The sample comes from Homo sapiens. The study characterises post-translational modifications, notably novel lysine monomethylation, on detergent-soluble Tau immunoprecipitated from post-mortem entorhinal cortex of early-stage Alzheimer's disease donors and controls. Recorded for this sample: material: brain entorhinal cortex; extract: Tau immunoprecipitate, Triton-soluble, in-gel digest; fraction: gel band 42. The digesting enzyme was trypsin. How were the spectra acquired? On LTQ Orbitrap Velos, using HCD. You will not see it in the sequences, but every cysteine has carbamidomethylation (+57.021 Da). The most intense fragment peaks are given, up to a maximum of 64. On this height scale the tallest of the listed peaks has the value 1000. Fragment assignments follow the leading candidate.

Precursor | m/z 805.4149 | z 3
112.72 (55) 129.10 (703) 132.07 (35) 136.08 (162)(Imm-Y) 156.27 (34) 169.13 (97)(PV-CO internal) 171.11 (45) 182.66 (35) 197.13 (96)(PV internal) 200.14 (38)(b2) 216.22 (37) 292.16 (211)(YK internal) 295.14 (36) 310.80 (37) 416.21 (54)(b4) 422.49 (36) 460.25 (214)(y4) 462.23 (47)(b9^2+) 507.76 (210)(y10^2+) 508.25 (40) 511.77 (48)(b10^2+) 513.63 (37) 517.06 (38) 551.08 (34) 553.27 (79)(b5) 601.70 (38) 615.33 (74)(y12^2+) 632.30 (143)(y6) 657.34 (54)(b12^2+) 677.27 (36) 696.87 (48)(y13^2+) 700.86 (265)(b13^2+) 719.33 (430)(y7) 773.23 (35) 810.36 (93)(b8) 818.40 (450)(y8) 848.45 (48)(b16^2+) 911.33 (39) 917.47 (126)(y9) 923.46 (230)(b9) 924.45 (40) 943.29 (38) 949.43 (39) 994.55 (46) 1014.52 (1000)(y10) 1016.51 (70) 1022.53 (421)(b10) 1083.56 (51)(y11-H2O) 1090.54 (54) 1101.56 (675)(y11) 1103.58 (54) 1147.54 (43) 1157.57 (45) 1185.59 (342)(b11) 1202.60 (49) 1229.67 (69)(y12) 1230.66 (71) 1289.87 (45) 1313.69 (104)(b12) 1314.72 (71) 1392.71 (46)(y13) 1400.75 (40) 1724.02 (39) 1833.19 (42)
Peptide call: AKTDHGAEIVYKSPVVSGDTSPR
Confidence: firm, 98%
Formula: C104H168N30O36 | Mass error: -0.4 ppm | Intensity explained: 74% | Bonds covered: 14 of 22 | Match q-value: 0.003 | Protein match: Microtubule-associated protein tau (MAPT, P10636) | Species: Homo sapiens | Stretches of unproven order: A1-K2, T3-D4, G6-E8, G18-D19, T20-R23